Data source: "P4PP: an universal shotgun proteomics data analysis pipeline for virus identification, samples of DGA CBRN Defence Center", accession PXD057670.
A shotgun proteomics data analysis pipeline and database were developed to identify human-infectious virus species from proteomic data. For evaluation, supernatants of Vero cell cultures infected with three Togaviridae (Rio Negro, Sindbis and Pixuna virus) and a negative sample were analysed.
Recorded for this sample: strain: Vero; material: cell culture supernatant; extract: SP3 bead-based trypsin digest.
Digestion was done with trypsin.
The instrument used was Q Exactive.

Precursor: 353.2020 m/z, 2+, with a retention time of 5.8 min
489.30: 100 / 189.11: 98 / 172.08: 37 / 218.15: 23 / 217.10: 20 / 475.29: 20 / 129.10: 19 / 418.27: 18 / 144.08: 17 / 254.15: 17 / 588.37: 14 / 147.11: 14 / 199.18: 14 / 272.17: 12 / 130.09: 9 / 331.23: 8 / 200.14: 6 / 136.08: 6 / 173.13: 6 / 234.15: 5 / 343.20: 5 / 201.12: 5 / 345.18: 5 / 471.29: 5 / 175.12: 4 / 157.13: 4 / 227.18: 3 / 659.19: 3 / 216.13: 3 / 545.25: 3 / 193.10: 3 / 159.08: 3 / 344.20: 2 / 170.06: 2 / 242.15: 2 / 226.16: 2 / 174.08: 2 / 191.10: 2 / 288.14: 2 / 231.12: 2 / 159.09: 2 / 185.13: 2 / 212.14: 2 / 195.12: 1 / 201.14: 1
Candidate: CLASIAK
Probability: 0.99
Molecular formula: C30H56N8O9S
Error: +0.5 ppm
Cleavages seen: 5 of 6
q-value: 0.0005
Neutral mass: 704.389 Da
Stretches of unproven order: C1-L2
Ion assignments: y1-NH3 = 130.09; y1 = 147.11; internal LA-CO = 157.13; internal AS = 159.08; internal LA = 185.13; a2 = 189.11; y2-H2O = 200.14; y2-NH3 = 201.12; b2 = 217.10; y2 = 218.15; b3 = 288.14; y3 = 331.23; internal ASIA = 343.20; p-H2O++ = 344.20; y4 = 418.27; y5-H2O = 471.29; y5 = 489.30